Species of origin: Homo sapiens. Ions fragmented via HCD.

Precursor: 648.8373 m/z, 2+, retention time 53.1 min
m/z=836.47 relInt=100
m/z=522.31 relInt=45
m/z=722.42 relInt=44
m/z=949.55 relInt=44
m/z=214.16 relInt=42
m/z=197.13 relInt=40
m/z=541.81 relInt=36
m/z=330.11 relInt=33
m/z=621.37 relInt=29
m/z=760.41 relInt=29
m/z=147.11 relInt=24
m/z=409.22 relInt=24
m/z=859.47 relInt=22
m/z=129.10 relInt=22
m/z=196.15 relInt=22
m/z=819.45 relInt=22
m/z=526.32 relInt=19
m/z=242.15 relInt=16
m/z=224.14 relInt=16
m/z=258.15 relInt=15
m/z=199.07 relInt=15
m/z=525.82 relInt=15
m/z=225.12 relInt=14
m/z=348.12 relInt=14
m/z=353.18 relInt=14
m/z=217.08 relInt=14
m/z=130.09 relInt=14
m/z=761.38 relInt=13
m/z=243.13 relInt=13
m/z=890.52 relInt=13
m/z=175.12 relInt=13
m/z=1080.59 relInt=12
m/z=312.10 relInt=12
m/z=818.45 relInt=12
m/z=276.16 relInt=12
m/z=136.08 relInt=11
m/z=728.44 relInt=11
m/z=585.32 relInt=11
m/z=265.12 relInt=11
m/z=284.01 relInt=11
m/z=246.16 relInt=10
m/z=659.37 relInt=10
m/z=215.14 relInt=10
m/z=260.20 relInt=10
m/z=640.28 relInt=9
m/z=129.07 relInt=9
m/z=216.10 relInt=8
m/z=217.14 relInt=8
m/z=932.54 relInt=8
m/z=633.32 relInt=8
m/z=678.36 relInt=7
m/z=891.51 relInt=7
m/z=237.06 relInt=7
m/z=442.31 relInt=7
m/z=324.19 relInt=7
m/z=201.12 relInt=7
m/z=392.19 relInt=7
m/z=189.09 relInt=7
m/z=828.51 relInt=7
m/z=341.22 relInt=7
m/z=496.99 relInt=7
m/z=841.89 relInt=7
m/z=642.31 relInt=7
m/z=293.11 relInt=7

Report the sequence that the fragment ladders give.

Since the precursor at m/z 648.8373 has charge 2+, its neutral mass is 1295.660 Da.

y ladder (C-terminus first), start = water + proton (19.018):
y1 175.12: +156.10 = R
y2 246.16: +71.04 = A
y3 409.22: +163.06 = Y
y4 522.31: +113.09 = L/I
y5 621.37: +99.06 = V
y6 722.42: +101.05 = T
y7 836.47: +114.05 = N
y8 949.55: +113.08 = L/I
y9 1080.59: +131.04 = M
Intact peptide (MH+) less the final y ion: 216.08 = a gap (could be D + T, or E + S, in either order)

b ladder (N-terminus first), start = proton (1.007):
b2 217.08: +216.07 = a gap (could be D + T, or E + S, in either order)
b3 348.12: +131.04 = M

What the steps support is [216.07 Da]MLNTVLYAR; they leave the rest open. L = Leu or Ile.

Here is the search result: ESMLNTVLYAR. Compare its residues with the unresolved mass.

216.07: ES, 216.075 by calculation
The peptide's calculated mass is 1295.654 Da.

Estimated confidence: high
Peak labels:
175.12  y1
246.16  y2
409.22  y3
522.31  y4
621.37  y5
722.42  y6
836.47  y7
949.55  y8
1080.59  y9
217.08  b2
348.12  b3
818.45  y7-H2O
819.45  y7-NH3
199.07  b2-H2O
330.11  b3-H2O
189.09  a2
201.12  int. TV
216.10  int. NT
136.08  imm. Y